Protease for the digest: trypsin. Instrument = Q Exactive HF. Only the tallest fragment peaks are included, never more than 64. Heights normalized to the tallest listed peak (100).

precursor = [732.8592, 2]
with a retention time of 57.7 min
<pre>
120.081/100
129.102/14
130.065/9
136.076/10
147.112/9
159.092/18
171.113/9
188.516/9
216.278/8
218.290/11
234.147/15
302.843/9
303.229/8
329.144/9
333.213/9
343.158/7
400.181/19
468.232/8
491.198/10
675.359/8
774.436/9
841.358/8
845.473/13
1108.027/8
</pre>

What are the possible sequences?
DGFNWAVNDIVSK
Confidence: very high, 99%

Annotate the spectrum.
147.112 y1, 234.147 y2, 333.213 y3, 675.359 y6, 774.436 y7, 845.473 y8, 129.102 y1-H2O, 171.113 int(AV), 329.144 int(VND), 400.181 int(AVND), 120.081 imm F, 159.092 imm W

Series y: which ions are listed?
y1, y2, y3, y6, y7 and y8.

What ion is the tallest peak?
The peak at m/z 120.081 is assigned to imm F, which represents the immonium ion of phenylalanine.

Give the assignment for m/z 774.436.
m/z 774.436, ion y7, the last 7 residues (VNDIVSK), charge 1+.